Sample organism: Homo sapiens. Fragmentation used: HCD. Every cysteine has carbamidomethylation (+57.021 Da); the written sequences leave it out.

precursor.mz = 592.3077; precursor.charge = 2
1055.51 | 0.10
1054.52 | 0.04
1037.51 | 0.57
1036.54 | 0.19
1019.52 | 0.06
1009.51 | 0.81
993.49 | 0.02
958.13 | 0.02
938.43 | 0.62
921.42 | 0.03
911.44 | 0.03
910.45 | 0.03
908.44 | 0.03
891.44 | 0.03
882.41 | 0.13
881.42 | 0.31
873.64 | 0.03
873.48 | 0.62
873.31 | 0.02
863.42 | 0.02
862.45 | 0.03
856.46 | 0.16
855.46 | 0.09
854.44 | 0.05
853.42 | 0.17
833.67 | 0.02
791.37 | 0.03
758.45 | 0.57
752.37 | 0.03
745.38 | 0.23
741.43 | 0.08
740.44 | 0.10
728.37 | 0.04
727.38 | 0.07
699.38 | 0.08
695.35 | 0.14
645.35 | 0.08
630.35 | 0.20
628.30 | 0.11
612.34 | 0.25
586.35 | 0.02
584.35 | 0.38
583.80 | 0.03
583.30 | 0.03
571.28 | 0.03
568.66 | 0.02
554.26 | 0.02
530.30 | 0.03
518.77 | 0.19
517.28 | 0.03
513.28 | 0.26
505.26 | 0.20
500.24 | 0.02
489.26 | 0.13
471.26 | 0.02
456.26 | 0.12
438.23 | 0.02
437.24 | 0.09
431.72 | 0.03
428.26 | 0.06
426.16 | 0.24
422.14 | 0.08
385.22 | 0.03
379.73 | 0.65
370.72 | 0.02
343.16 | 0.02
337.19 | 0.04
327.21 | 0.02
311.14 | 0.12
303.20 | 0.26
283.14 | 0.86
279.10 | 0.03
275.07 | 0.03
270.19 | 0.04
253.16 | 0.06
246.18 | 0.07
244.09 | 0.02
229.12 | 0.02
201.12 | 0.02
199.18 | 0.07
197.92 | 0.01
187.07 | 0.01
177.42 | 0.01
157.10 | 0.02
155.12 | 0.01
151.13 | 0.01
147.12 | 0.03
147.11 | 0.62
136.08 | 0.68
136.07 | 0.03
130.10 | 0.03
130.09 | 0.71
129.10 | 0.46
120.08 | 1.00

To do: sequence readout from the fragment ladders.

The precursor at m/z 592.3077, charge 2+, has a neutral mass of 1182.601 Da.

Stepping through the y ions from the C-terminus, beginning from water plus a proton (19.018):
y1 147.11: +128.09 = K
y2 246.18: +99.07 = V
y3 303.20: +57.02 = G
y 489.26: +186.06 = maybe W, or A + D, or E + G; order not shown
y 758.45: +269.19 = maybe L/I + R; order not shown
y 873.48: +115.03 = D
y 1036.54: +163.06 = Y
Whole peptide (MH+) minus the last y ion: 147.07 = F

The b ions, taken from the N-terminus, build up from a proton (1.007):
b2 311.14: +310.13 = maybe F + Y; order not shown
b3 426.16: +115.02 = D
b5 695.35: +269.19 = maybe L/I + R; order not shown
b6 752.37: +57.02 = G
b7 881.42: +129.05 = E
b8 938.43: +57.01 = G
b9 1037.51: +99.08 = V
Last b ion to whole peptide (MH+, less water): 128.09 = K

Putting the steps together: FYD(269.19 Da)GEGVK. This is not a full sequence.

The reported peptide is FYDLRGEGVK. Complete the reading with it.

269.19 = LR (calculated 269.185)
Total: 1182.603 Da calculated, 1182.601 Da from the precursor.

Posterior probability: 0.99
What each peak is: 120.08 imm. F | 129.10 y1-H2O | 130.09 y1-NH3 | 136.08 imm. Y | 147.11 y1 | 157.10 GV internal | 187.07 GE internal | 201.12 DL-CO internal | 229.12 DL internal | 244.09 GEG internal | 246.18 y2 | 270.19 LR internal | 279.10 YD internal | 283.14 a2 | 303.20 y3 | 311.14 b2 | 327.21 LRG internal | 343.16 GEGV internal | 370.72 y7-H2O^2+ | 379.73 y7^2+ | 385.22 DLR internal | 426.16 b3 | 437.24 y8^2+ | 456.26 LRGE internal | 471.26 y5-H2O | 489.26 y5 | 518.77 y9^2+ | 583.30 parent-H2O^2+ | 583.80 parent-NH3^2+ | 695.35 b5 | 740.44 y7-H2O | 741.43 y7-NH3 | 752.37 b6 | 758.45 y7 | 853.42 a7 | 855.46 y8-H2O | 856.46 y8-NH3 | 873.48 y8 | 881.42 b7 | 938.43 b8 | 1009.51 a9 | 1019.52 y9-NH3 | 1036.54 y9 | 1037.51 b9